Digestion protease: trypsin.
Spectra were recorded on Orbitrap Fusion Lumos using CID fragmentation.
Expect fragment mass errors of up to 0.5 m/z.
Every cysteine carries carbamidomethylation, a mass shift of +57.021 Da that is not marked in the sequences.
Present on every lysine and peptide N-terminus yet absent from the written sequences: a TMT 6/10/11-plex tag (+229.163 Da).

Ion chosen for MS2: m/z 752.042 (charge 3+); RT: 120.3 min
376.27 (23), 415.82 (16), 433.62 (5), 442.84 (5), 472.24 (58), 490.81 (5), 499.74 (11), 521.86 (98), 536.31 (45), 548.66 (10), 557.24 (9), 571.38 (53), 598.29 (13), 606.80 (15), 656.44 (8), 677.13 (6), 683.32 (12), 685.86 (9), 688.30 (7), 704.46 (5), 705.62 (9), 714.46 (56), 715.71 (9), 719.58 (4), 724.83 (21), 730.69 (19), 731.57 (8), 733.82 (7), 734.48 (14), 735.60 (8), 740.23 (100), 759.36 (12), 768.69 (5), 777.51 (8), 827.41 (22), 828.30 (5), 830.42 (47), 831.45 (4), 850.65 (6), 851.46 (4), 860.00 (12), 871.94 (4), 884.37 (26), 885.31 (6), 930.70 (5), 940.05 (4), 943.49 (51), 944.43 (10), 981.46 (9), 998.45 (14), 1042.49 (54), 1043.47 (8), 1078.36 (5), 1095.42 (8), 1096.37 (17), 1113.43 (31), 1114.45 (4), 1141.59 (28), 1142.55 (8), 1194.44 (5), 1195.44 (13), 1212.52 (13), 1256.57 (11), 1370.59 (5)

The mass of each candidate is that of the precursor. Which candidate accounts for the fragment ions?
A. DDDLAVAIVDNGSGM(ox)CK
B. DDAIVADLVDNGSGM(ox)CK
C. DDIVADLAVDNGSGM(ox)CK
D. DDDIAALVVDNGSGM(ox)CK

The answer is D.

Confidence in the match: secure, 99%
Marked peaks: {"y4": 740.23, "b8^2": 521.86, "b7^2": 472.24, "b12^2": 714.46, "b8": 1042.49, "b9^2": 571.38, "b7": 943.49, "b6": 830.42, "y2": 536.31, "y8": 1113.43, "b9": 1141.59, "y6": 884.37, "y1": 376.27, "y5": 827.41, "b6^2": 415.82, "y9^2": 606.80, "y7": 998.45, "y9": 1212.52, "b5": 759.36, "y3": 683.32, "b15^2": 860.00, "b10": 1256.57, "y7^2": 499.74, "b7 M+1": 944.43, "y8^2 or b3-H2O": 557.24, "b11^2": 685.86, "y7-NH3": 981.46, "b12-H2O^2": 705.62, "b14-H2O^2": 777.51, "y8-H2O": 1095.42, "y10^2": 656.44, "b9 M+1": 1142.55, "b8 M+1": 1043.47, "b4": 688.30, "y6 M+1": 885.31, "y6^2": 442.84, "b11": 1370.59, "y5 M+1": 828.30, "y8 M+1": 1114.45, "b16^2": 940.05}